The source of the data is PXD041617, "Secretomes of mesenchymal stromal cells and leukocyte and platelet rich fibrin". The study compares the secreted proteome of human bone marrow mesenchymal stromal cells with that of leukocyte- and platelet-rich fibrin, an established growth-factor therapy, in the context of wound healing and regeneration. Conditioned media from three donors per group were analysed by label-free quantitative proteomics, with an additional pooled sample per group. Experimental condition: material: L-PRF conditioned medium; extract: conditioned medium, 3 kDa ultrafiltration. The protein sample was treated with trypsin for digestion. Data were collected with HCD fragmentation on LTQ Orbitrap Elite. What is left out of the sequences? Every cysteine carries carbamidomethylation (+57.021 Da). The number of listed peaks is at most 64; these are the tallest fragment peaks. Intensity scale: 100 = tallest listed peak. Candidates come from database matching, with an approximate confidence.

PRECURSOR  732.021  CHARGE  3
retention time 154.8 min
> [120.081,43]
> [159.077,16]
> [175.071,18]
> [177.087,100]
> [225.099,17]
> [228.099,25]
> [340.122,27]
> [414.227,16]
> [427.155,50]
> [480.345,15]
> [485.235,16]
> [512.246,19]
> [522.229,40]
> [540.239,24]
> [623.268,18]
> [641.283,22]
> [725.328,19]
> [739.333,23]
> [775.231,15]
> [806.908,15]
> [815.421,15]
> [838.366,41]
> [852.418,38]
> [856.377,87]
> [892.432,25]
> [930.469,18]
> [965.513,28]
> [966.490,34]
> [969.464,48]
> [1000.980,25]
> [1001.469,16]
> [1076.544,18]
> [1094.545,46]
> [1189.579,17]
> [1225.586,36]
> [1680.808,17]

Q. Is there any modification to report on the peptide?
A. None.

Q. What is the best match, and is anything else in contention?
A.
1. DSHSLTTNIMEILRGDFSSA - 99%

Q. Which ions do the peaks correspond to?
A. 120.081 = Imm-F | 159.077 = y2-H2O | 175.071 = a2 | 177.087 = y2 | 225.099 = SH internal | 340.122 = b3 | 427.155 = b4 | 485.235 = b9^2 | 512.246 = a5 | 522.229 = b5-H2O | 540.239 = b5 | 641.283 = b6 | 739.333 = y7 | 838.366 = b8-H2O | 852.418 = y8 | 856.377 = b8 | 892.432 = b16^2 | 965.513 = y9 | 969.464 = b9 | 1000.980 = b18-NH3^2 | 1076.544 = y10-H2O | 1094.545 = y10 | 1225.586 = y11

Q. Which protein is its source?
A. Fibrinogen alpha chain (FGA, P02671), residues 101 to 120.

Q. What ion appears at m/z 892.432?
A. The annotation at m/z 892.432 is b16^2, which stands for the first 16 residues (DSHSLTTNIMEILRGD), charge 2+.

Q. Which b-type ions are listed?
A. b3, b4, b5, b6, b8, b9 and b16.

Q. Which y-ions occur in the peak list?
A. y2, y7, y8, y9, y10 and y11.